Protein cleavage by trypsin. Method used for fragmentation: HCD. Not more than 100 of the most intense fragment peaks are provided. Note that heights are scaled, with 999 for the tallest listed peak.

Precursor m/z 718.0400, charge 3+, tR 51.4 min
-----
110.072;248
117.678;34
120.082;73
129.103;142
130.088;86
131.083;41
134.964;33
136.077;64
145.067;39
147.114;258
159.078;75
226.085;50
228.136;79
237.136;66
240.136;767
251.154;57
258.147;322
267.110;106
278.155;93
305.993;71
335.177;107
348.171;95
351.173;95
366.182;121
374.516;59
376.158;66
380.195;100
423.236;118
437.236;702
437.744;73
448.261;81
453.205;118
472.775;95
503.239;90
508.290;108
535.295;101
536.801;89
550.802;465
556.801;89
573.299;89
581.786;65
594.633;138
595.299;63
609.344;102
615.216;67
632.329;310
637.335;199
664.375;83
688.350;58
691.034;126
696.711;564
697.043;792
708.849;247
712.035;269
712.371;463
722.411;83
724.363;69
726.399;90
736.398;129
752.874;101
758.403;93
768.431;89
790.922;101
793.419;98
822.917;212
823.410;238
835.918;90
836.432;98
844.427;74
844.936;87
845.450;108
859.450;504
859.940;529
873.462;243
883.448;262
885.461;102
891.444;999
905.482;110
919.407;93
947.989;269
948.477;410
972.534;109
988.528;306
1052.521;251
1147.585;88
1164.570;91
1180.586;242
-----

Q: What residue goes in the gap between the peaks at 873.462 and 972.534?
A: Spacing 99.072 -> valine (V), residue mass 99.068.

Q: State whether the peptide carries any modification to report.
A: Yes, the peptide is modified: oxidation on M11.

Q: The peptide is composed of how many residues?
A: 19 residues.

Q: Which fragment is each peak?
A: [(147.114, "y(1) +K"), (278.155, "y(2) +M"), (335.177, "y(3) +G"), (448.261, "y(4) +L"), (535.295, "y(5) +S"), (905.482, "y(8) +QEL"), (1052.521, "y(9) +M(+15.99)"), (1180.586, "y(10) +Q"), (708.849, "y(12)++ +HV"), (758.403, "y(13)++ +V"), (822.917, "y(14)++ +E"), (891.444, "y(15)++ +H"), (947.989, "y(16)++ +I"), (632.329, "y(16)+++"), (159.078, "b(2) +GT"), (258.147, "b(3) +V"), (508.290, "b(5) +IH"), (637.335, "b(6) +E"), (736.398, "b(7) +V"), (873.462, "b(8) +H"), (437.236, "b(8)++"), (972.534, "b(9) +V"), (550.802, "b(10)++ +Q"), (688.350, "b(12)++ +M(+15.99)Q"), (752.874, "b(13)++ +E"), (129.103, "y(1)-H2O"), (130.088, "y(1)-NH3"), (581.786, "y(10)-H2O++"), (859.450, "y(15)-CH4SO++"), (988.528, "y(17)-H2O++"), (240.136, "b(3)-H2O"), (131.083, "a(2)"), (609.344, "a(6)"), (696.711, "prec-CH4SO+++"), (712.035, "prec-H2O+++"), (712.371, "prec-NH3+++"), (228.136, "internal VQ"), (237.136, "internal VH"), (251.154, "internal IH"), (267.110, "internal HE"), (348.171, "internal HEV-H2O"), (366.182, "internal HEV"), (380.195, "internal IHE"), (503.239, "internal HEVH"), (110.072, "Imm-H"), (697.043, "prec-CH4SO+++ M+1")]

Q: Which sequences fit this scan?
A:
#1 GTVIHEVHVQM(+15.99)QELSLGMK, 0.99